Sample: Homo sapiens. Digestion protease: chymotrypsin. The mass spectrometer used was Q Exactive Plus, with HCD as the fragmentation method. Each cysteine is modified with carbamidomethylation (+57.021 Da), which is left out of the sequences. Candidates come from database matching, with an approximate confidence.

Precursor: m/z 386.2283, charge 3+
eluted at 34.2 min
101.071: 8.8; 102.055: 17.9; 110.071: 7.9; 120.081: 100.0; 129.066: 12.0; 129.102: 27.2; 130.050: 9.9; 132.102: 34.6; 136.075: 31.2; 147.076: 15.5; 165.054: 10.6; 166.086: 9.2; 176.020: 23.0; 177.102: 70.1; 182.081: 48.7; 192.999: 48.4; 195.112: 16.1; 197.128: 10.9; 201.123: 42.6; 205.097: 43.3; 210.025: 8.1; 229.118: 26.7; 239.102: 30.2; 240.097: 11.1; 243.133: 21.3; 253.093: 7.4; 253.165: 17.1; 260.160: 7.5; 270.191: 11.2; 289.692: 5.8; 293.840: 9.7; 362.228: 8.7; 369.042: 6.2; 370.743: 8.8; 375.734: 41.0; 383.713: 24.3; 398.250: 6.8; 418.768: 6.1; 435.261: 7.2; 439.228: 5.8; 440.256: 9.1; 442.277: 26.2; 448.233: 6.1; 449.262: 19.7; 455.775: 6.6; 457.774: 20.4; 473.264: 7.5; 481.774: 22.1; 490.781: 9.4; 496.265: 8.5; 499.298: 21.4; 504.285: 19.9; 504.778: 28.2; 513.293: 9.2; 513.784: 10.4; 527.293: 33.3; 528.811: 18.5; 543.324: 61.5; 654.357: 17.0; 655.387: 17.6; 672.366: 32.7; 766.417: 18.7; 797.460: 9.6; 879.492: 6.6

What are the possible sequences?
{"IRQEKLEQL": 0.99}

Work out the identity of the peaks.
101.071: Q immonium | 102.055: E immonium | 132.102: y1 | 243.133: y2-NH3 | 253.165: b2-NH3 | 260.160: y2 | 270.191: b2 | 375.734: b6-H2O++ | 398.250: b3 | 440.256: b7-H2O++ | 449.262: b7++ | 499.298: a4 | 504.285: b8-H2O++ | 504.778: b8-NH3++ | 513.293: b8++ | 513.784: y8-NH3++ | 527.293: b4 | 655.387: b5

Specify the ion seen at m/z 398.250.
m/z 398.250 represents b3, namely the first 3 residues (IRQ), charge 1+.

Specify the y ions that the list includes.
y1 and y2.

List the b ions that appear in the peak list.
b2, b3, b4, b5, b7 and b8.